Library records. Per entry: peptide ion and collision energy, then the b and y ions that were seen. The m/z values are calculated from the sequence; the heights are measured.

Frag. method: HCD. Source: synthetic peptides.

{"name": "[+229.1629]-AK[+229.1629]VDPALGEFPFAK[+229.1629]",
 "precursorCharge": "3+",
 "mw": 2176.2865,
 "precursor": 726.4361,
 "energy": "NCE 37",
 "msms": [[301.207,2,"b1"],[329.736,2,"b2^2"],[346.221,8,"y4^2"],[376.276,10,"y1"],[379.270,2,"b3^2"],[419.755,1,"y5^2"],[436.784,100,"b4^2"],[447.313,14,"y2"],[485.310,4,"b5^2"],[520.829,16,"b6^2"],[577.371,8,"b7^2"],[594.381,11,"y3"],[605.882,10,"b8^2"],[658.465,2,"b2"],[670.403,22,"b9^2"],[691.434,37,"y4"],[743.937,5,"b10^2"],[757.534,2,"b3"],[838.502,7,"y5"],[872.561,11,"b4"],[967.545,1,"y6"],[1024.567,6,"y7"],[1040.651,2,"b6"],[1137.651,2,"y8"],[1153.734,1,"b7"],[1305.740,7,"y10"],[1339.799,3,"b9"]]}

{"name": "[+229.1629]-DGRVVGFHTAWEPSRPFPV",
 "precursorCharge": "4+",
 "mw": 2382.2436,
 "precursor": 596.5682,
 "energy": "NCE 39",
 "msms": [[118.086,3,"y1"],[215.139,49,"y2"],[279.664,9,"b3^2"],[345.197,28,"b1"],[366.540,29,"b8^3"],[378.732,2,"b5^2"],[400.227,38,"y7^2"],[407.243,14,"b6^2"],[423.902,8,"b10^3"],[459.260,5,"y4"],[480.777,96,"b7^2"],[485.928,2,"b11^3"],[528.942,9,"b12^3"],[549.306,58,"b8^2"],[558.320,6,"b3"],[599.830,28,"b9^2"],[615.361,3,"y5"],[635.349,39,"b10^2"],[702.393,12,"y6"],[728.388,7,"b11^2"],[792.910,5,"b12^2"],[799.446,100,"y7"],[928.489,19,"y8"],[960.546,6,"b7"],[1114.568,18,"y9"],[1185.605,6,"y10"]]}

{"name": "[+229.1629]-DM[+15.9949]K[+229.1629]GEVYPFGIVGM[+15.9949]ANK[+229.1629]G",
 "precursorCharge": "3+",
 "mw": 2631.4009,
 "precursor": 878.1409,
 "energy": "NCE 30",
 "msms": [[345.197,8,"b1"],[383.210,2,"y5^2"],[411.721,2,"y6^2"],[433.297,9,"y2"],[461.255,5,"y7^2"],[518.281,23,"b5^2"],[547.340,19,"y3"],[567.815,32,"b6^2"],[618.377,24,"y4"],[649.347,100,"b7^2"],[668.368,21,"y11^2"],[697.873,9,"b8^2"],[749.900,6,"y12^2"],[765.413,8,"y5"],[771.407,20,"b9^2"],[799.434,6,"y13^2"],[799.918,59,"b10^2"],[822.434,46,"y6"],[856.460,75,"b11^2"],[905.994,32,"b12^2"],[906.512,20,"b4"],[921.503,26,"y7"],[934.505,9,"b13^2"],[1008.023,2,"b14^2"],[1034.587,4,"y8"],[1035.554,5,"b5"],[1043.541,2,"b15^2"],[1091.608,10,"y9"],[1134.623,10,"b6"],[1144.613,2,"y17^2"],[1238.677,8,"y10"],[1297.686,15,"b7"],[1335.729,12,"y11"],[1598.829,2,"b10"]]}

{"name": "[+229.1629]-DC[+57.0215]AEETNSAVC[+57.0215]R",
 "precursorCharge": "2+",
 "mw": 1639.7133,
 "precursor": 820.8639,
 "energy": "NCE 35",
 "msms": [[175.119,82,"y1"],[335.150,27,"y2"],[345.197,100,"b1"],[434.218,9,"y3"],[505.228,36,"b2"],[576.265,27,"b3"],[592.287,18,"y5"],[705.307,55,"b4"],[706.330,27,"y6"],[807.378,45,"y7"],[834.350,55,"b5"],[935.398,27,"b6"],[936.420,36,"y8"],[1049.441,18,"b7"],[1065.463,27,"y9"],[1136.473,45,"b8"],[1207.510,27,"b9"],[1296.531,64,"y11"],[1306.578,18,"b10"]]}

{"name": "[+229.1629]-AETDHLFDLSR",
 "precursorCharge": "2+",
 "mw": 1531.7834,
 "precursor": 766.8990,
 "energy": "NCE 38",
 "msms": [[175.119,41,"y1"],[262.151,9,"y2"],[301.207,22,"b1"],[375.235,91,"y3"],[392.195,65,"b5^2"],[430.250,23,"b2"],[448.737,19,"b6^2"],[490.262,10,"y4"],[522.272,6,"b7^2"],[531.298,8,"b3"],[579.785,43,"b8^2"],[636.327,3,"b9^2"],[637.330,12,"y5"],[646.325,100,"b4"],[750.414,9,"y6"],[783.383,38,"b5"],[887.473,79,"y7"],[896.468,13,"b6"],[1002.500,5,"y8"],[1043.536,5,"b7"],[1103.548,10,"y9"],[1158.563,19,"b8"],[1232.591,8,"y10"]]}

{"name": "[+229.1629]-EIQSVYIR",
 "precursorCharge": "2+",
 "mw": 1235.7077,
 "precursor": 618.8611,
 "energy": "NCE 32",
 "msms": [[175.119,100,"y1"],[359.213,43,"b1"],[472.297,14,"b2"],[600.355,14,"b3"],[687.387,43,"b4"],[765.425,29,"y6"],[786.456,86,"b5"],[878.509,57,"y7"],[949.519,86,"b6"],[1062.603,29,"b7"]]}

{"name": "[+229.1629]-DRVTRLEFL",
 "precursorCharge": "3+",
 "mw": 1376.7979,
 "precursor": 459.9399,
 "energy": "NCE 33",
 "msms": [[132.102,100,"y1"],[251.153,76,"b2^2"],[279.170,59,"y2"],[345.197,59,"b1"],[429.261,18,"b5^2"],[485.803,6,"b6^2"],[517.311,100,"y8^2"],[550.325,29,"b7^2"],[623.859,12,"b8^2"],[778.446,18,"y6"],[877.514,29,"y7"]]}

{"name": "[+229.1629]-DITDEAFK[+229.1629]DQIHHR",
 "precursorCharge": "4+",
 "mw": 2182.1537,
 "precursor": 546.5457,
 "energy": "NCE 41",
 "msms": [[175.119,68,"y1"],[225.122,14,"y3^2"],[312.178,32,"y2"],[345.197,51,"b1"],[403.207,2,"y6^2"],[449.237,42,"y3"],[458.281,41,"b2"],[559.329,22,"b3"],[562.321,18,"y4"],[581.836,14,"y7^2"],[655.370,19,"y8^2"],[674.356,100,"b4"],[689.885,5,"b8^2"],[690.379,19,"y5"],[690.889,11,"y9^2"],[747.398,27,"b9^2"],[755.410,6,"y10^2"],[803.398,45,"b5"],[805.406,15,"y6"],[811.427,10,"b10^2"],[812.923,5,"y11^2"],[874.436,18,"b6"],[936.499,3,"b12^2"]]}

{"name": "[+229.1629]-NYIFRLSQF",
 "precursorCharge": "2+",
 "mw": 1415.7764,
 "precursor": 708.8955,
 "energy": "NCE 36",
 "msms": [[166.086,6,"y1"],[294.145,5,"y2"],[344.213,39,"b1"],[381.177,4,"y3"],[462.269,31,"b5^2"],[507.276,53,"b2"],[518.811,5,"b6^2"],[562.327,12,"b7^2"],[620.361,100,"b3"],[626.356,28,"b8^2"],[650.362,10,"y5"],[767.429,34,"b4"],[797.430,19,"y6"],[910.515,23,"y7"],[923.530,3,"b5"],[1036.614,2,"b6"],[1073.578,32,"y8"],[1123.646,3,"b7"]]}

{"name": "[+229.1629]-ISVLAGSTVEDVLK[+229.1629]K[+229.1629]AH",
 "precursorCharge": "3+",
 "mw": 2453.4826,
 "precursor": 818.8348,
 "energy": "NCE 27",
 "msms": [[156.077,33,"y1"],[343.254,33,"b1"],[577.395,100,"y6^2"],[1056.625,33,"y16^2"],[1150.214,67,"b16^2"]]}